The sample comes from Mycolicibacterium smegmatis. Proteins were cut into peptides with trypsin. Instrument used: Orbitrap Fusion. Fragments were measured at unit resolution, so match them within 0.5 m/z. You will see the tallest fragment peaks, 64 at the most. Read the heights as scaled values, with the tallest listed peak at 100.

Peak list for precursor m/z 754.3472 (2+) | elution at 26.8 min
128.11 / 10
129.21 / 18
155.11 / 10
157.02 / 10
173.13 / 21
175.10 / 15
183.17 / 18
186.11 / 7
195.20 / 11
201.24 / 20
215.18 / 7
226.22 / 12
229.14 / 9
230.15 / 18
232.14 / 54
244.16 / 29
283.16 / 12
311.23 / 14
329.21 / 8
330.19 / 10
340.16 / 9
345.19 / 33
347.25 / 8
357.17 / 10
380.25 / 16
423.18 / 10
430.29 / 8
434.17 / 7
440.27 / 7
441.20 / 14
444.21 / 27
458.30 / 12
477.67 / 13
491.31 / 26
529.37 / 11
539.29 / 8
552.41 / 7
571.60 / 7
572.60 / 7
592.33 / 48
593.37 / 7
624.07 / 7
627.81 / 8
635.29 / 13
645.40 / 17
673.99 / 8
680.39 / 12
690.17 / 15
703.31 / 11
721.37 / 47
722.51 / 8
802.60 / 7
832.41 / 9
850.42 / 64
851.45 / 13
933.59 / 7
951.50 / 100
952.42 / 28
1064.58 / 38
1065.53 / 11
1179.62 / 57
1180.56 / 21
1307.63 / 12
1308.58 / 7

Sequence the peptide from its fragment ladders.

With m/z 754.3472 and charge 2+, the precursor has a neutral mass of 1506.680 Da.

y series read C-terminus first; origin at water plus a proton (19.018):
y1 175.10: +156.08 = R
y2 232.14: +57.04 = G
y3 347.25: +115.11 = D
y4 434.17: +86.92 = S
y5 491.31: +57.14 = G
y6 592.33: +101.02 = T
y7 721.37: +129.04 = E
y8 850.42: +129.05 = E
y9 951.50: +101.08 = T
y10 1064.58: +113.08 = L/I
y11 1179.62: +115.04 = D
y12 1307.63: +128.01 = K/Q
Step from the last y ion to MH+: 200.06 = perhaps A + E, or L/I + S, or T + V (order unknown)

b series, N-terminal residue first, counted from a proton (1.007):
b2 201.24: +200.23 = perhaps A + E, or L/I + S, or T + V (order unknown)
b4 444.21: +242.97 = perhaps D + K/Q, or E + N, or G + W, or R + S (order unknown)

So far the sequence reads [200.23 Da](K/Q)DLTEETGSDGR, with masses in place of the unread parts. Leu and Ile weigh the same, so both are written L.

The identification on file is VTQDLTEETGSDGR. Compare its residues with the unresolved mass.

200.23 Da is VT, whose residues add up to 200.116.
The whole peptide comes to 1506.680 Da, against 1506.680 measured.

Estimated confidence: confident
Labelled peaks:
175.10	y1
232.14	y2
347.25	y3
434.17	y4
491.31	y5
592.33	y6
721.37	y7
850.42	y8
951.50	y9
1064.58	y10
1179.62	y11
1307.63	y12
201.24	b2
444.21	b4
215.18	y2-NH3
330.19	y3-NH3
832.41	y8-H2O
933.59	y9-H2O
183.17	b2-H2O
311.23	b3-H2O
539.29	b5-H2O
173.13	a2
529.37	a5
593.37	y6 iso1
722.51	y7 iso1
851.45	y8 iso1
952.42	y9 iso1
1065.53	y10 iso1
1180.56	y11 iso1
1308.58	y12 iso1